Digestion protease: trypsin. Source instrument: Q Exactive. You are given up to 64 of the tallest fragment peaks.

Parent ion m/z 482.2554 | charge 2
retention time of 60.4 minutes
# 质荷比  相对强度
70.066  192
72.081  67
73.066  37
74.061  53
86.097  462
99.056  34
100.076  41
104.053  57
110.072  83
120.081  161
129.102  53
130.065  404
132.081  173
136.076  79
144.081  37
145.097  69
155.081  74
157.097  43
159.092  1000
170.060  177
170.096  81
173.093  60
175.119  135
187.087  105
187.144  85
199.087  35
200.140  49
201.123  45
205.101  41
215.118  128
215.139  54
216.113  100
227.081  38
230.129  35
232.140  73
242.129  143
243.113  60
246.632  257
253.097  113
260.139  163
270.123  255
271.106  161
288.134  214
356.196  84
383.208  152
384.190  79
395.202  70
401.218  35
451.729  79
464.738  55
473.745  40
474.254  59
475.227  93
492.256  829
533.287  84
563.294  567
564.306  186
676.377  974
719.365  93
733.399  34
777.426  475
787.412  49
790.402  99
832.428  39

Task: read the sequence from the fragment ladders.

The precursor sits at m/z 482.2554 with charge 2+, so the neutral mass is 962.496 Da.

Reading the y ions from the C-terminus, with water plus a proton (19.018) as the start:
y1 175.119: +156.101 = R
y2 232.140: +57.021 = G
y3 395.202: +163.062 = Y
y4 492.256: +97.054 = P
y5 563.294: +71.038 = A
y6 676.377: +113.083 = L/I
y7 777.426: +101.049 = T
End of the y ladder to MH+: 186.08 = W

We read the b series from the N-terminus, starting from a proton (1.007):
b2 288.134: +287.127 = a gap that could be M + R, or T + W
b3 401.218: +113.084 = L/I

The sequence assigned to this spectrum is WTLAPYGR, and its computed mass is 962.497 Da. Note that the steps do not separate L from I.

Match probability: 0.99
Assigned peaks: 70.07 (immonium P) | 74.06 (immonium T) | 86.10 (immonium L/I) | 136.08 (immonium Y) | 159.09 (immonium W) | 175.12 (y1) | 187.14 (TL-CO internal) | 215.14 (TL internal) | 232.14 (y2) | 246.63 (y4++) | 260.14 (a2) | 270.12 (b2-H2O) | 288.13 (b2) | 383.21 (b3-H2O) | 395.20 (y3) | 401.22 (b3) | 473.75 (precursor-NH3++) | 475.23 (y4-NH3) | 492.26 (y4) | 563.29 (y5) | 676.38 (y6) | 777.43 (y7)